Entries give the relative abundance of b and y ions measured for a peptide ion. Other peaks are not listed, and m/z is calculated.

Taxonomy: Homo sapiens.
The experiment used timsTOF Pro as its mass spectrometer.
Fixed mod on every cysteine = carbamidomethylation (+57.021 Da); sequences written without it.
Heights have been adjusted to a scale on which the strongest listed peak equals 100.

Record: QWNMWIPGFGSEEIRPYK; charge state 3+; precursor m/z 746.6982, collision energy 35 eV
- 315.145=25% "b2"
- 407.229=23% "y3"
- 429.188=36% "b3"
- 539.780=31% "y9++"
- 560.229=17% "b4"
- 563.330=21% "y4"
- 613.314=27% "y10++"
- 641.825=14% "y11++"
- 676.414=18% "y5"
- 690.351=100% "y12++"
- 746.308=33% "b5"
- 746.893=37% "y13++"
- 805.457=15% "y6"
- 839.933=17% "y14++"
- 859.392=23% "b6"
- 905.453=30% "y15++"
- 934.499=3% "y7"
- 962.475=24% "y16++"
- 1013.466=13% "b8"
- 1021.531=11% "y8"
- 1055.514=17% "y17++"
- 1078.553=15% "y9"
- 1225.621=11% "y10"
- 1282.643=18% "y11"
- 1379.695=7% "y12"

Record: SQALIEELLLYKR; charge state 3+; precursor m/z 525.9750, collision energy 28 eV
- 216.098=100% "b2"
- 287.135=96% "b3"
- 303.214=33% "y2"
- 346.726=48% "y5++"
- 400.219=45% "b4"
- 403.268=77% "y6++"
- 466.277=81% "y3"
- 467.790=34% "y7++"
- 513.303=56% "b5"
- 532.311=74% "y8++"
- 579.361=93% "y4"
- 588.853=50% "y9++"
- 642.346=35% "b6"
- 645.395=37% "y10++"
- 680.914=33% "y11++"
- 692.445=27% "y5"
- 805.529=36% "y6"
- 934.572=43% "y7"
- 1063.615=69% "y8"
- 1176.699=23% "y9"

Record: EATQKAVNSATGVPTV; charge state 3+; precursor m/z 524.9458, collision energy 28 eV
- 573.324=43% "y6"
- 636.351=21% "y13++"
- 686.875=100% "y14++"
- 728.394=39% "b7"

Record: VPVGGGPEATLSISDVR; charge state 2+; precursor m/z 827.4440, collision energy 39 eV
- 274.187=50% "y2"
- 296.197=100% "b3"
- 410.240=28% "b5"
- 467.261=31% "b6"
- 476.246=38% "y4"
- 589.330=37% "y5"
- 676.362=58% "y6"
- 693.357=5% "b8"
- 764.394=35% "b9"
- 789.446=30% "y7"
- 890.494=29% "y8"
- 961.531=37% "y9"
- 1187.627=18% "y11"
- 1244.648=25% "y12"
- 1380.701=28% "b15"

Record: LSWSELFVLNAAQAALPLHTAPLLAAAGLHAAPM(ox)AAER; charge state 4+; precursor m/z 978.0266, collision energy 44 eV
- 381.184=100% "y7++"
- 474.235=90% "b4"
- 485.232=11% "y9++"
- 603.277=36% "b5"
- 690.324=54% "y6"
- 863.430=21% "b7"
- 924.493=45% "y19++"
- 969.457=75% "y9"
- 1154.633=89% "y23++"